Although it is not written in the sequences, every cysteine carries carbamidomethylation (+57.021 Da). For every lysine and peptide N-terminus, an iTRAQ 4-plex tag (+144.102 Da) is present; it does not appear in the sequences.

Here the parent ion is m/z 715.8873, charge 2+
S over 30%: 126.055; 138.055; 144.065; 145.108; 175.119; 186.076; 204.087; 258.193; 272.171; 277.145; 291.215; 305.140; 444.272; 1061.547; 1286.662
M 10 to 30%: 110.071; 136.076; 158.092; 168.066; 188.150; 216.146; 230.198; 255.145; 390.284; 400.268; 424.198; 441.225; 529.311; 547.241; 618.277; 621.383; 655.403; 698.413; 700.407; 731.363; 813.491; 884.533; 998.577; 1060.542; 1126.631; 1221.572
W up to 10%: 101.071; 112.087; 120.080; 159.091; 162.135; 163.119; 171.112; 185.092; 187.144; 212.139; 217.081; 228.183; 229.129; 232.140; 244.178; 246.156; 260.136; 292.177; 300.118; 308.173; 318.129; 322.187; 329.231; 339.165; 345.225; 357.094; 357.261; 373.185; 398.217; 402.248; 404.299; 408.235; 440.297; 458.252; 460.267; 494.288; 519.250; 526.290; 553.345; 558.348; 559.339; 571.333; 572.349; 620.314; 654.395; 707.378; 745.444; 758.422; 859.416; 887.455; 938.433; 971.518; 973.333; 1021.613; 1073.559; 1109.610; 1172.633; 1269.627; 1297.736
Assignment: CQNALQQVVAR
Confidence: very high, 99%
Runners-up: none in contention
Modified residues: only the fixed ones
Mass error: +1.3 ppm
Backbone bonds with an ion: 9 of 10
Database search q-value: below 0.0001
Measured neutral mass: 1429.760 Da
Order not shown by the fragments: Q7-V8
Peak annotations: 175.12 = y1; 246.16 = y2; 345.23 = y3; 572.35 = y5; 700.41 = y6; 813.49 = y7; 884.53 = y8; 998.58 = y9; 1126.63 = y10; 305.14 = b1; 547.24 = b3; 618.28 = b4; 731.36 = b5; 859.42 = b6; 158.09 = y1-NH3; 229.13 = y2-NH3; 1109.61 = y10-NH3; 277.15 = a1; 519.25 = a3; 707.38 = p-NH3^2; 101.07 = imm(Q); 112.09 = imm(R-NH3); 145.11 = intact tag

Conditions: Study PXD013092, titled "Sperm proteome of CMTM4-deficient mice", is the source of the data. The sample was sourced from Mus musculus. Experimental condition: material: sperm; itraq mix: Cmtm4 knockout and wild type. Digested with trypsin. Instrument used: Q Exactive.